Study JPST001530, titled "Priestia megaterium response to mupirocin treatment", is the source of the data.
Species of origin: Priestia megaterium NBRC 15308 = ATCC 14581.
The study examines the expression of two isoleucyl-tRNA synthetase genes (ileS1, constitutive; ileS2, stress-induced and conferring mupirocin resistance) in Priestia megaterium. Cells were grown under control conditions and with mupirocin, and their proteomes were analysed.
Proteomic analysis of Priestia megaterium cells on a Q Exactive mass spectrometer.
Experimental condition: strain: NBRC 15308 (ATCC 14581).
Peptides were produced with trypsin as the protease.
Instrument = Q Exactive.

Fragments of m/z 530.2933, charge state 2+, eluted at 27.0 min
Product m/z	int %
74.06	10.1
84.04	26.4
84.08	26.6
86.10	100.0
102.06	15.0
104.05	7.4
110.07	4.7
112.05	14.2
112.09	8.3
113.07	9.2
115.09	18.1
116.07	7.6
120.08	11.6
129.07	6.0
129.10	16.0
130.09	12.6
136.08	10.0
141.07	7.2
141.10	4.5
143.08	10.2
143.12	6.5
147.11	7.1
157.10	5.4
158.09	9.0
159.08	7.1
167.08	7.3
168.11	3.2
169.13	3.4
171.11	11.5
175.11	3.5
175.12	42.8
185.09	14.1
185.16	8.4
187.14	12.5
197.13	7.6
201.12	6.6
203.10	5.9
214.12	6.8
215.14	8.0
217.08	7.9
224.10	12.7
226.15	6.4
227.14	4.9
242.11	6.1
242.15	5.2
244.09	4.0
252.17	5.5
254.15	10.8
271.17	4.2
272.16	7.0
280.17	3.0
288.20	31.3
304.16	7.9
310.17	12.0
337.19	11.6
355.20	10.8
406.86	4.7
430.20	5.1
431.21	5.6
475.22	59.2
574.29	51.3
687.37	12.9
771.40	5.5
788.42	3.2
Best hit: LGTTLVGNER (confidence 0.99)
Error: +0.0 ppm
Matched intensity: 61%
Bond coverage: 7 of 9
Organism: Priestia megaterium
Observed mass: 1058.572 Da
Stretches of unproven order: L1-G2, G7-N8
Fragment ions: y1 = 175.12; y2 = 304.16; y4 = 475.22; y5 = 574.29; y6 = 687.37; y7 = 788.42; b2 = 171.11; b3 = 272.16; y1-NH3 = 158.09; y7-NH3 = 771.40; b3-H2O = 254.15; b4-H2O = 355.20; a2 = 143.12; internal VG-CO = 129.10; internal GT-H2O = 141.07; internal VG = 157.10; internal GT = 159.08; internal TT-CO = 175.11; internal TT-H2O = 185.09; internal TL-CO = 187.14; internal TL-H2O = 197.13; internal TT = 203.10; internal TL = 215.14; internal NE = 244.09; imm. T = 74.06; imm. E-H2O = 84.04; imm. L/I = 86.10; imm. E = 102.06; imm. R-NH3 = 112.09